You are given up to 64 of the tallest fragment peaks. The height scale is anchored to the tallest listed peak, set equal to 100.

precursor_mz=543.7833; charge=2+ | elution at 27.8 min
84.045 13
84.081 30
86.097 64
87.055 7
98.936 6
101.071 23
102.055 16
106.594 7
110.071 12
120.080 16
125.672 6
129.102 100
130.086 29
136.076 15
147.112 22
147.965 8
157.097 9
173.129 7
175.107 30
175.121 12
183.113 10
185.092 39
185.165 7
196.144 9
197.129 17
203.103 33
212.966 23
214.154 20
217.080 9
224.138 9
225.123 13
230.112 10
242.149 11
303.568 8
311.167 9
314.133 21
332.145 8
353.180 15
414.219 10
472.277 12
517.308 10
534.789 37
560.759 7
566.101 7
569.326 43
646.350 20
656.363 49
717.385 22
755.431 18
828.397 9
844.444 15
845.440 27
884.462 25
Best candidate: TTEVSPPEVK
Confidence: good
Runners-up: none close
Calculated mass: 1085.5605 Da | Backbone bonds with an ion: 6 of 9 | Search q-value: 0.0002
Assignments: 147.11 is y1 | 472.28 is y4 | 569.33 is y5 | 656.36 is y6 | 755.43 is y7 | 884.46 is y8 | 203.10 is b2 | 332.15 is b3 | 129.10 is y1-H2O | 130.09 is y1-NH3 | 185.09 is b2-H2O | 314.13 is b3-H2O | 175.11 is a2 | 534.79 is precursor-H2O(2+) | 84.05 is imm E-H2O | 84.08 is imm K-NH3 | 102.06 is imm E

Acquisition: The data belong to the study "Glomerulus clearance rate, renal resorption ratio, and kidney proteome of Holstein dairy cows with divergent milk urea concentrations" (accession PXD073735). The sample was prepared from Bos taurus. Recorded for this sample: strain: German Holstein; material: kidney cortex and medulla; medium: total mixed ration, 15% crude protein. The proteins had been digested by trypsin. The mass spectrometer was Q Exactive HF.